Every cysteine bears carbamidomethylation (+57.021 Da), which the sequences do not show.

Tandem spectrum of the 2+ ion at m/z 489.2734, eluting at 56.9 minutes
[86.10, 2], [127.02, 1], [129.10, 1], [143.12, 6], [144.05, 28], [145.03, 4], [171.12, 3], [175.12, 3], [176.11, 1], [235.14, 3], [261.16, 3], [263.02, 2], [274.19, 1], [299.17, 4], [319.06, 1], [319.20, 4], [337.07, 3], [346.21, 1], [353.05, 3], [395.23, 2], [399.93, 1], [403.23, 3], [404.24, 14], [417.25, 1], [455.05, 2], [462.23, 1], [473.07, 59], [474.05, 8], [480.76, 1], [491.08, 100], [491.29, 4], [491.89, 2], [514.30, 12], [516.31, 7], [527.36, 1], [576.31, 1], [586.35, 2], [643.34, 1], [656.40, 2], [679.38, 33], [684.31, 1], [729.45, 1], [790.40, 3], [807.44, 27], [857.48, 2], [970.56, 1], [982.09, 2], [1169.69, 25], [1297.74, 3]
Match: GIQYIEVR
Confidence: 98%
PTMs: none; Formula: C44H72N12O13; Matched intensity: 23%; Bonds covered: 6 of 7; Protein match: Glutamate--cysteine ligase (gshA, C3KE56); Position in protein: 324-331; Organism: Pseudomonas fluorescens; Precursor neutral mass: 976.532 Da
Fragment assignments: [(86.10, "L/I immonium"), (143.12, "a2"), (171.12, "b2"), (175.12, "y1"), (274.19, "y2"), (299.17, "b3"), (403.23, "y3"), (480.76, "precursor-NH3^2"), (516.31, "y4"), (679.38, "y5"), (790.40, "y6-NH3"), (807.44, "y6")]

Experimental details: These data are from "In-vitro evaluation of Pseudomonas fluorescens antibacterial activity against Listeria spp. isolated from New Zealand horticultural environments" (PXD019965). The specimen is from Pseudomonas fluorescens. Conditions of this sample: material: cells; medium: BHI broth; time: 24 h growth; extract: whole-cell lysate, tryptic digest. Proteins were proteolysed with trypsin. Spectra were acquired on TripleTOF 6600.